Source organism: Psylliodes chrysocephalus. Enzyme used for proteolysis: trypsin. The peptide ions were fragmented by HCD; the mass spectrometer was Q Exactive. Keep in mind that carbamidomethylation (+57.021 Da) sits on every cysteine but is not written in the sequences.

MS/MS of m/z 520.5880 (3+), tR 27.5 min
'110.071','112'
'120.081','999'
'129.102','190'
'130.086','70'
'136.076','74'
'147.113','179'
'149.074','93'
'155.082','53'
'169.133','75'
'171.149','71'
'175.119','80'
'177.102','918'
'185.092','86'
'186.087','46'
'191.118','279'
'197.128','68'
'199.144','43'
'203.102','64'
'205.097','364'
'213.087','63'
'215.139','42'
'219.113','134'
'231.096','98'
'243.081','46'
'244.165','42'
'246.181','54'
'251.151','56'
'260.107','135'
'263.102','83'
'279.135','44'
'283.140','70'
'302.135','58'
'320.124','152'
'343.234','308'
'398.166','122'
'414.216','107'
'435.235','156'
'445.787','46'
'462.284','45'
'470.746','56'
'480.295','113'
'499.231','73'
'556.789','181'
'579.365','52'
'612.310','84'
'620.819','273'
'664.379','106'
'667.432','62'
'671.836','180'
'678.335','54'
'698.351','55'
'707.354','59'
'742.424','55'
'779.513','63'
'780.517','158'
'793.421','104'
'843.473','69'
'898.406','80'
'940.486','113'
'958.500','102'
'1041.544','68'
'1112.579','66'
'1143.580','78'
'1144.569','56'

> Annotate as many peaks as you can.
147.113  y1
246.181  y2
343.234  y3
480.295  y4
579.365  y5
742.424  y6
843.473  y7
958.500  y8
1143.580  y10
620.819  y11^2+
414.216  y11^3+
678.335  y12^2+
205.097  b2
320.124  b3
129.102  y1-H2O
130.086  y1-NH3
462.284  y4-H2O
940.486  y8-H2O
470.746  y8-H2O^2+
612.310  y11-NH3^2+
177.102  a2
155.082  internal PG
169.133  internal PV-CO
185.092  internal DP-CO
186.087  internal GQ
197.128  internal PV
213.087  internal DP
263.102  internal FD
283.140  internal PGQ
398.166  internal DPGQ
110.071  imm(H)
120.081  imm(F)
136.076  imm(Y)

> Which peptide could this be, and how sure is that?
* GFDPGQDTYVHPVK: 99%